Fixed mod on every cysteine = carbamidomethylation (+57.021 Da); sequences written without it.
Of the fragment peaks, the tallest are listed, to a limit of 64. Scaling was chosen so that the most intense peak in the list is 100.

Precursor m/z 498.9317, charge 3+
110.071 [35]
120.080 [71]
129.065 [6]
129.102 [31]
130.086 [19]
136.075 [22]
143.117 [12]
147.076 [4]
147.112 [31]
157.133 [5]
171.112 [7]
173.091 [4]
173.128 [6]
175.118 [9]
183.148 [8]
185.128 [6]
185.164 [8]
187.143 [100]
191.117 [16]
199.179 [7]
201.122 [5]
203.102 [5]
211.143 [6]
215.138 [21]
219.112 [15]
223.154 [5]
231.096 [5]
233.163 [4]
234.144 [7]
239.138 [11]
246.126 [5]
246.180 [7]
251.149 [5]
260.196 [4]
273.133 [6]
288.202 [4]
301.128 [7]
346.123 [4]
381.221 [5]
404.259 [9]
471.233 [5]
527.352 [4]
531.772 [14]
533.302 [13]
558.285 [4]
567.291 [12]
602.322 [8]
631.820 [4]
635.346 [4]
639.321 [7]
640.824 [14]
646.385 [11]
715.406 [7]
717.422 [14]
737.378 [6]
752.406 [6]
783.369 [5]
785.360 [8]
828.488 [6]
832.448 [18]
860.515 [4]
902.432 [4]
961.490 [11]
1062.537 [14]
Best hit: TLFATEDALETRK (prob. 0.99)
Formula: C65H107N17O23
Monoisotopic mass: 1493.7726 Da
Precursor mass error: +0.5 ppm
Backbone bonds with an ion: 10 of 12
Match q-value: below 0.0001
Protein: Myosin Ic, paralog b (MYO1C, A0A671Y6T2)
Residues: 760-772
Taxon: Sparus aurata
Measured neutral mass: 1493.773 Da
Residues whose order the peaks leave open: T1-L2, T11-R12
Interpreted peaks:
| m/z | ion |
|---|---|
| 120.080 | imm. F |
| 129.102 | y1-H2O |
| 130.086 | y1-NH3 |
| 147.112 | y1 |
| 157.133 | int. AL-CO |
| 173.091 | int. AT |
| 185.128 | int. AL |
| 187.143 | a2 |
| 191.117 | int. FA-CO |
| 203.102 | int. TE-CO |
| 215.138 | b2 |
| 219.112 | int. FA |
| 231.096 | int. TE |
| 346.123 | int. TED |
| 404.259 | y3 |
| 531.772 | y9^2 |
| 533.302 | y4 |
| 558.285 | y10-H2O^2 |
| 567.291 | y10^2 |
| 631.820 | y11-H2O^2 |
| 640.824 | y11^2 |
| 646.385 | y5 |
| 717.422 | y6 |
| 832.448 | y7 |
| 961.490 | y8 |
| 1062.537 | y9 |

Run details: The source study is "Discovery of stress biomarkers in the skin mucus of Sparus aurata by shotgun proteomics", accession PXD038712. Material from Sparus aurata was analysed. Recorded for this sample: material: skin mucus; treatment: hypoxia. Cleavage enzyme: trypsin. Spectra were acquired on Q Exactive.